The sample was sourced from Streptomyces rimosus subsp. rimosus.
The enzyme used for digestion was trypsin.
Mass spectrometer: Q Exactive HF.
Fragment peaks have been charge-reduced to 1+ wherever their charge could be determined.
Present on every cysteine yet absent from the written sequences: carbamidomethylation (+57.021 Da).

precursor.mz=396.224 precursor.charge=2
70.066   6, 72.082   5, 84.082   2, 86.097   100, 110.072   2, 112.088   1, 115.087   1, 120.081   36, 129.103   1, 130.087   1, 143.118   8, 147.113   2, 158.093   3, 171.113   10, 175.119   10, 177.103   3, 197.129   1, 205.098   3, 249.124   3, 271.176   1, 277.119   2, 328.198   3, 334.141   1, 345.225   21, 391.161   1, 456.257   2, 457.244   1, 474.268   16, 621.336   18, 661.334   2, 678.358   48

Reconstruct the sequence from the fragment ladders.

A precursor at m/z 396.224 with charge 2+ means a neutral mass of 790.433 Da.

Reading from the C-terminal end, the y series starts at water plus a proton (19.018):
y1 175.119: +156.101 = R
y3 345.225: +170.106 = a gap that fits A + V, or G + L/I (order open)
y4 474.268: +129.043 = E
y5 621.336: +147.068 = F
y6 678.358: +57.022 = G
Mass difference, last y ion to MH+: 113.08 = L/I

Combined: LGFE(170.106 Da)R. These steps give only the mass of each gap. L = Leu or Ile.

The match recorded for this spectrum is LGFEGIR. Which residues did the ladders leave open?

170.106: GI, 170.106 by calculation
The peptide's calculated mass is 790.434 Da.

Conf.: confident, 98%
Fragment assignments: {"imm(L/I)": 86.097, "y6": 678.358, "imm(F)": 120.081, "y3": 345.225, "y5": 621.336, "y4": 474.268, "y1": 175.119, "b2": 171.113, "a2": 143.118, "internal-FE-CO": 249.124, "internal-GF-CO": 177.103, "y1-NH3": 158.093, "internal-GF": 205.098, "y3-NH3": 328.198, "internal-FE": 277.119, "y4-H2O": 456.257, "y6-NH3": 661.334, "internal-GFEG": 391.161, "internal-GFE": 334.141, "y4-NH3": 457.244, "y2-NH3": 271.176, "imm(R-NH3)": 112.088}